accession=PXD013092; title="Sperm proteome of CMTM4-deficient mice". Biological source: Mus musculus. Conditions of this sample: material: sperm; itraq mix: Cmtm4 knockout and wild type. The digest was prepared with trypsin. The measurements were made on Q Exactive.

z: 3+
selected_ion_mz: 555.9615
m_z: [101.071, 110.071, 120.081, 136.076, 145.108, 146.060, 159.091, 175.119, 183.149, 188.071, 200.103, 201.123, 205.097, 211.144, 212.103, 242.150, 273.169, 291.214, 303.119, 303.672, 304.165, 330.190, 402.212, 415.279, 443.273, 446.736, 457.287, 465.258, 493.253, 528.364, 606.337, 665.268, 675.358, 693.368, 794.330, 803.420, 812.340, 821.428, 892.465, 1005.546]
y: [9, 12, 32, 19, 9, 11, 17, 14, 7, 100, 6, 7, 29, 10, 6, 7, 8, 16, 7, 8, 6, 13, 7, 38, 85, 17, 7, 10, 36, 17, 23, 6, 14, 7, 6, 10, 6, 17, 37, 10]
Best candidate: [iTRAQ4plex]-ANYLSQALQAGTVW (prob. 99%)
Monoisotopic mass: 1664.8644 Da; Bonds covered: 9 of 13; Organism: Mus musculus
Marked peaks: 101.071 = Imm-Q | 136.076 = Imm-Y | 145.108 = tag ion | 159.091 = Imm-W | 205.097 = y1 | 304.165 = y2 | 330.190 = b2 | 465.258 = a3 | 493.253 = b3 | 606.337 = b4 | 675.358 = b5-H2O | 693.368 = b5 | 803.420 = b6-H2O | 821.428 = b6 | 892.465 = b7 | 1005.546 = b8